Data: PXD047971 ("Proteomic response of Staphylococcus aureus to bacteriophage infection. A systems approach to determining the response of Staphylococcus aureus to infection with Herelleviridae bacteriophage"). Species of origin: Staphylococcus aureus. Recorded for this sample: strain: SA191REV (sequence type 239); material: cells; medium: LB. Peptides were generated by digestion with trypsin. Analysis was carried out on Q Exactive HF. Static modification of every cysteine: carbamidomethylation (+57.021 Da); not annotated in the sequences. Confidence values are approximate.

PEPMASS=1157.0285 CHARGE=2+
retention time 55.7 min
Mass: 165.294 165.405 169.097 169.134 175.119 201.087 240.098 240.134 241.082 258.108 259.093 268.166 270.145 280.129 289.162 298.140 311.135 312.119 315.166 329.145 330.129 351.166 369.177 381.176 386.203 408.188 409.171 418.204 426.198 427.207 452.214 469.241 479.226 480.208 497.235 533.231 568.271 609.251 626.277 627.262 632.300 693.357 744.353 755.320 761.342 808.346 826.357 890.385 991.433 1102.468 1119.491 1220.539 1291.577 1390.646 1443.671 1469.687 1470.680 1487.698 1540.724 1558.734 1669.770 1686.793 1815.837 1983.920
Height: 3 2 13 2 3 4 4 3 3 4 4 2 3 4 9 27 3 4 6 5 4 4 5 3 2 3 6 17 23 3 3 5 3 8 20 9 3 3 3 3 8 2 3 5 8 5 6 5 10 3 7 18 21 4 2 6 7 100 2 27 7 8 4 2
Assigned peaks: y_1 +R at 175.119, y_2 +N at 289.162, y_3 +E at 418.204, y_4 +D at 533.231, y_5 +V at 632.300, y_6 +E at 761.342, y_7 +E at 890.385, y_8 +T at 991.433, y_9 +Q at 1119.491, y_10 +T at 1220.539, y_11 +A at 1291.577, y_12 +V at 1390.646, y_13 +P at 1487.698, y_13++ at 744.353, y_14 +A at 1558.734, y_15 +Q at 1686.793, y_16 +E at 1815.837, y_18 +PA at 1983.920, b_2 +EE at 259.093, b_3 +A at 330.129, b_6 +PAE at 627.262, b_7 +Q at 755.320, b_8 +A at 826.357, y_9-NH3 at 1102.468, y_13-H2O at 1469.687, y_13-NH3 at 1470.680, y_14-H2O at 1540.724, y_15-NH3 at 1669.770, b_2-H2O at 241.082, b_3-H2O at 312.119, b_4-H2O at 409.171, b_5-H2O at 480.208, b_6-H2O at 609.251, b_8-H2O at 808.346, int(AP) at 169.097, int(EA) at 201.087, int(EQ-H2O) at 240.098, int(APA) at 240.134, int(EQ) at 258.108, int(APV) at 268.166, int(EAP-H2O) at 280.129, int(EAP) at 298.140, int(AEQ-H2O) at 311.135, int(AEQ) at 329.145, int(EAPA) at 369.177, int(PAEQ) at 426.198, int(PAEQA) at 497.235
Best candidate: EEAPAEQAPVATQTEEVDENR
Estimated probability: 0.99
Other possibilities: none
Molecular formula: C94H149N27O41
Calculated monoisotopic mass: 2312.0404 Da
Mass error: +0.9 ppm
Share of listed intensity explained: 89%
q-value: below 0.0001
Order taken from the database: P4-A5